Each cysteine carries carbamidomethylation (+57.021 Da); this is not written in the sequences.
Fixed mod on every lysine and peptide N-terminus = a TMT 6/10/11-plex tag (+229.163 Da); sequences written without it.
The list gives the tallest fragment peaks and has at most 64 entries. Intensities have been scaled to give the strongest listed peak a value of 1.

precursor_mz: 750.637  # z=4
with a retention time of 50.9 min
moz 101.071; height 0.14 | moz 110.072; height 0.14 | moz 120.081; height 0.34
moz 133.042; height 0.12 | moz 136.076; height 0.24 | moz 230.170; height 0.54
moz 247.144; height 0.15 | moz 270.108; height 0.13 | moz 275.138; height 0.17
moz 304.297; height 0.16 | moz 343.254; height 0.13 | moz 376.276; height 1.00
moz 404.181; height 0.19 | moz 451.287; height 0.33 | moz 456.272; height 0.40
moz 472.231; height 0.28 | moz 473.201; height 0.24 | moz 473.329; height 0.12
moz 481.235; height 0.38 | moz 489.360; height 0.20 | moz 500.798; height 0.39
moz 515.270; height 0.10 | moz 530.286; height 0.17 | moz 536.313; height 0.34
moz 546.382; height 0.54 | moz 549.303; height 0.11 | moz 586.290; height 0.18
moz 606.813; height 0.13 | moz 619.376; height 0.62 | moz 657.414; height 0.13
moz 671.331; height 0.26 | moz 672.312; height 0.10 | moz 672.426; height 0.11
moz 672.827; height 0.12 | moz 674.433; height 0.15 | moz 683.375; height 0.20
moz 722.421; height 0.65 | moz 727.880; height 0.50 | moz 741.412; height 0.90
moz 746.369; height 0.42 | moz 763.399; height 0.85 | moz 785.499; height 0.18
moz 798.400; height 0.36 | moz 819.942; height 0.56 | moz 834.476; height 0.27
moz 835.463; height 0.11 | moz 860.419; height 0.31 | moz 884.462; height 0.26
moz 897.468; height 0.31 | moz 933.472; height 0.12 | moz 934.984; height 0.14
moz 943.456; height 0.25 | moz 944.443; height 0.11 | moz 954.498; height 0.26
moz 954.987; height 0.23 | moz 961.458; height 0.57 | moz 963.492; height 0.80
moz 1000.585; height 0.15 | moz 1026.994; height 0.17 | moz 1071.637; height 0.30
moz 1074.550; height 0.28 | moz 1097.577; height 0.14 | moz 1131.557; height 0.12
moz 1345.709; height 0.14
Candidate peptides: no peptide assigned

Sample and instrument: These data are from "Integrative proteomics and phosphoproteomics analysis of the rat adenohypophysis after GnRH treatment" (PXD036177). Sample origin: Rattus norvegicus. Sample details: material: adenohypophysis; multiplexed conditions: negative control and GnRH (gonadorelin) treated. The peptides come from proteins digested with trypsin. Which instrument and fragmentation? Q Exactive HF and HCD.